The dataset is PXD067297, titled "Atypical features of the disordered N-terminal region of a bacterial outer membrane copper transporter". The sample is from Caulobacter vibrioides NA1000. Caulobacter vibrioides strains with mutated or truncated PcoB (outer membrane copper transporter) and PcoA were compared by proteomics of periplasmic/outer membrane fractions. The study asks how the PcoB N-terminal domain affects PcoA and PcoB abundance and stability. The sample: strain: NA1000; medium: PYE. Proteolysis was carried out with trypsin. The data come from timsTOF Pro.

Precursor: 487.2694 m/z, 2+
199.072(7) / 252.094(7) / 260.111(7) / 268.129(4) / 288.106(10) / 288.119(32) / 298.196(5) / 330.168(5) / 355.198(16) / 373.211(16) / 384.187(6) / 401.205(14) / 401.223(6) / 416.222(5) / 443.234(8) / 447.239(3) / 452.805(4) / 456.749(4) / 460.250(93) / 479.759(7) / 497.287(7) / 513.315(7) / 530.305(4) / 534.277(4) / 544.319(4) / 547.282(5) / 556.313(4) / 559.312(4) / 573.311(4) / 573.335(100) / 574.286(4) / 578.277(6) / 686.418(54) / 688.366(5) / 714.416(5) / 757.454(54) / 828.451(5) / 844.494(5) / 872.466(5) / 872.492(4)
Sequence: TDALLPSTR - high, 99%
Monoisotopic mass: 972.5240 Da | Precursor mass error: +0.2 ppm | Explained intensity: 68% | Organism: Caulobacter vibrioides | Precursor neutral mass: 972.524 Da
Fragment matches: 460.250 y4+, 573.335 y5+ +L, 686.418 y6+ +L, 757.454 y7+ +A, 288.119 b3+ +TDA, 401.205 b4+ +L, 556.313 y5-NH3+, 199.072 b2-H2O+, 373.211 a4+